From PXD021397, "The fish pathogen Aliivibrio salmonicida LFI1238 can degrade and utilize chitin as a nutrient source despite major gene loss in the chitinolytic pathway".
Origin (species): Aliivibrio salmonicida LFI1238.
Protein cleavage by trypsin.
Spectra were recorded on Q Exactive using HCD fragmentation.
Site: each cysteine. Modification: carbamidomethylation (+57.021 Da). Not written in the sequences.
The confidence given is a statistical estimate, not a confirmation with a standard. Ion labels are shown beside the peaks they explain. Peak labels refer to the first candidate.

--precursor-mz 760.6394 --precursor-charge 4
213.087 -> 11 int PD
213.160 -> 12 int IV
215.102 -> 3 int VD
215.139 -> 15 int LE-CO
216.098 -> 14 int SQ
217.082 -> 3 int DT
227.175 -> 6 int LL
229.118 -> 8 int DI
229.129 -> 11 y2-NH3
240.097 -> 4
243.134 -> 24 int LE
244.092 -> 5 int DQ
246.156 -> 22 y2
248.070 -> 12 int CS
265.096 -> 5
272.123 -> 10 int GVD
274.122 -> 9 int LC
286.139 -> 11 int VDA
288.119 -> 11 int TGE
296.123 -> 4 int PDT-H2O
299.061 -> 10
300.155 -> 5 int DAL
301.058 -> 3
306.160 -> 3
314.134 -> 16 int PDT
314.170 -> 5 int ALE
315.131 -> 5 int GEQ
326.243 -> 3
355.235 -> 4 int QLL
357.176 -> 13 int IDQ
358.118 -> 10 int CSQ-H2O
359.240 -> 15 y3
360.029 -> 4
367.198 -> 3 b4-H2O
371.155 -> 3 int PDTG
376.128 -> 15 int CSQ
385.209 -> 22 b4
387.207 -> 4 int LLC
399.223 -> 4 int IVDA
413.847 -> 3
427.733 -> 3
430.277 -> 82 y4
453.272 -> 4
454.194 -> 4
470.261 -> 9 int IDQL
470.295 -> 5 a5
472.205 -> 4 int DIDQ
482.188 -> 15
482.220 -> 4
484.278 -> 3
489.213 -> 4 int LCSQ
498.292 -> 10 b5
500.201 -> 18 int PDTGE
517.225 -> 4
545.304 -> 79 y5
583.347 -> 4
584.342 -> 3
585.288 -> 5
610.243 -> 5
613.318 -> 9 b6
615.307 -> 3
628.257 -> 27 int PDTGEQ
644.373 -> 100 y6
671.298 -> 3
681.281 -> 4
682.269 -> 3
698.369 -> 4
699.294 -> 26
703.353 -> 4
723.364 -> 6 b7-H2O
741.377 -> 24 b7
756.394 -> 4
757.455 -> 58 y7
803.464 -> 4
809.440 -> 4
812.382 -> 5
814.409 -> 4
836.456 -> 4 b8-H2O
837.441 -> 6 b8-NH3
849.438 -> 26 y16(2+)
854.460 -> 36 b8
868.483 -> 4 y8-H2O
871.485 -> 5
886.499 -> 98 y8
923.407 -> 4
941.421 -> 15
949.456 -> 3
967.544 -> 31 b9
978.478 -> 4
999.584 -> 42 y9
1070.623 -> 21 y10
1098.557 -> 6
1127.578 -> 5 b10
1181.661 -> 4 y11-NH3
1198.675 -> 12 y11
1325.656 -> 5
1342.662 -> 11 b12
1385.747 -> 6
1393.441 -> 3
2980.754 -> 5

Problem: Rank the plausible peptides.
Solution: LGVDIDQLLCSQPDTGEQALEIVDALAR, secure

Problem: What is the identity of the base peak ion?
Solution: Ion: y6. m/z: 644.373. Corresponds to the last 6 residues (VDALAR), charge 1+.